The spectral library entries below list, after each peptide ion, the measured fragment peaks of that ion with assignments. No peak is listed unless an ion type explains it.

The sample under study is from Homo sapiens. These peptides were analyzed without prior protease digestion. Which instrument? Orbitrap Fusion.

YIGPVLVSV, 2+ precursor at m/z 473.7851
(86.096;403) <immonium L/I>
(118.086;373) <y1>
(136.076;248) <immonium Y>
(187.108;154) <y2-18>
(205.118;999) <y2>
(249.160;206) <a2>
(254.150;150) <int. GPV>
(277.155;80) <b2>
(300.193;45) <int. LVS>
(304.187;123) <y3>
(310.213;71) <int. PVL>
(367.234;129) <int. IGPV>
(399.259;185) <y4-18>
(409.282;80) <int. PVLV>
(417.271;68) <y4>
(502.303;87) <a5>
(530.298;334) <b5>
(615.389;119) <a6>
(643.382;485) <b6>
(670.413;52) <y7>
(714.456;131) <a7>
(724.437;31) <b7-18>
(742.451;957) <b7>
(811.472;228) <b8-18>
(829.482;384) <b8>
Chance of being right: 0.99

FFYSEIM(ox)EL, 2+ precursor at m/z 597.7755
(86.096;482) <immonium L/I>
(102.055;70) <immonium E>
(120.080;999) <immonium F>
(132.102;280) <y1>
(136.075;192) <immonium Y>
(243.134;521) <y2-18>
(261.145;233) <y2>
(267.150;467) <a2>
(277.087;186) <int. M(ox)E>
(295.144;257) <b2>
(408.180;383) <y3>
(521.261;209) <y4>
(565.771;195) <p-64^2+>
(787.362;216) <b6>
(900.405;254) <y7>
(934.402;536) <b7>
(1063.447;464) <b8>
Chance of being right: 0.99

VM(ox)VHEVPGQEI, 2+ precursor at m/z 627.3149
(101.071;29) <immonium Q>
(102.055;32) <immonium E>
(110.071;64) <immonium H>
(132.102;32) <y1>
(197.129;38) <int. VP>
(243.134;69) <y2-18>
(247.111;17) <b2>
(261.145;41) <y2>
(267.109;29) <int. HE>
(283.140;44) <int. PGQ>
(366.177;38) <int. VHE>
(412.184;38) <int. PGQE>
(455.245;25) <a4>
(483.239;54) <b4>
(543.279;208) <y5>
(548.284;40) <b5-64>
(584.288;25) <a5>
(612.282;134) <b5>
(618.802;52) <p-17^2+>
(647.348;28) <b6-64>
(683.354;45) <a6>
(711.349;549) <b6>
(865.421;37) <b8>
(993.481;117) <b9>
(1122.524;390) <b10>
(1253.620;999) <p>
Chance of being right: 0.99

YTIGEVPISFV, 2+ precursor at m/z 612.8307
(86.095;287) <immonium L/I>
(102.054;38) <immonium E>
(118.086;132) <y1>
(120.080;966) <immonium F>
(136.076;172) <immonium Y>
(183.149;223) <int. PI-28>
(207.112;342) <int. SF-28>
(211.144;81) <int. PI>
(235.107;195) <int. SF>
(237.123;131) <a2>
(247.108;78) <b2-18>
(265.120;77) <b2>
(265.155;287) <y2>
(280.166;173) <int. PIS-18>
(298.176;125) <int. PIS>
(300.155;121) <int. IGE>
(352.187;229) <y3>
(562.325;999) <y5>
(564.269;279) <b5>
(645.323;320) <b6-18>
(661.392;413) <y6>
(663.335;750) <b6>
(855.465;106) <b8-18>
(873.472;554) <b8>
(942.494;420) <b9-18>
(960.509;311) <b9>
(1089.562;401) <b10-18>
(1107.571;278) <b10>
Chance of being right: 0.99

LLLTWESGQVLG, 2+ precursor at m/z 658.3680
(189.123;151) <y2>
(199.180;50) <a2>
(215.139;25) <int. LT>
(227.175;82) <b2>
(441.309;29) <b4>
(514.301;29) <int. LLTW>
(560.309;40) <y6>
(627.390;32) <b5>
(756.430;100) <b6>
(900.487;51) <b8>
(1028.542;144) <b9>
(1127.609;999) <b10>
(1240.694;484) <b11>
Chance of being right: 0.99

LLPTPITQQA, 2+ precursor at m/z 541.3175
(84.045;192) <immonium Q-17>
(86.096;569) <immonium L/I>
(90.055;79) <y1>
(101.071;199) <immonium Q>
(183.150;197) <int. LP-28>
(199.181;451) <a2>
(200.103;196) <y2-18>
(201.087;261) <y2-17>
(211.144;117) <int. LP>
(212.104;40) <int. TQ-18>
(215.139;31) <int. IT>
(218.114;248) <y2>
(227.176;340) <b2>
(230.114;122) <int. TQ>
(257.125;30) <int. QQ>
(278.151;111) <int. PTP-18>
(294.182;173) <int. LPT-18>
(296.161;31) <int. PTP>
(312.193;140) <int. LPT>
(324.228;28) <b3>
(328.163;55) <y3-18>
(329.146;64) <y3-17>
(346.173;87) <y3>
(358.172;57) <int. TQQ>
(407.267;31) <b4-18>
(409.246;323) <int. LPTP>
(425.277;324) <b4>
(430.194;73) <y4-17>
(440.251;97) <int. PITQ>
(447.221;313) <y4>
(510.293;130) <int. PTPIT>
(522.330;45) <b5>
(560.307;21) <y5>
(568.311;117) <int. PITQQ>
(617.402;30) <b6-18>
(635.414;338) <b6>
(638.351;174) <int. PTPITQ>
(640.331;125) <y6-17>
(657.358;936) <y6>
(736.461;127) <b7>
(758.404;32) <y7>
(837.449;22) <y8-18>
(838.432;216) <y8-17>
(846.509;22) <b8-18>
(855.458;999) <y8>
(864.521;180) <b8>
(992.581;149) <b9>
(1081.627;310) <p>
Chance of being right: 0.99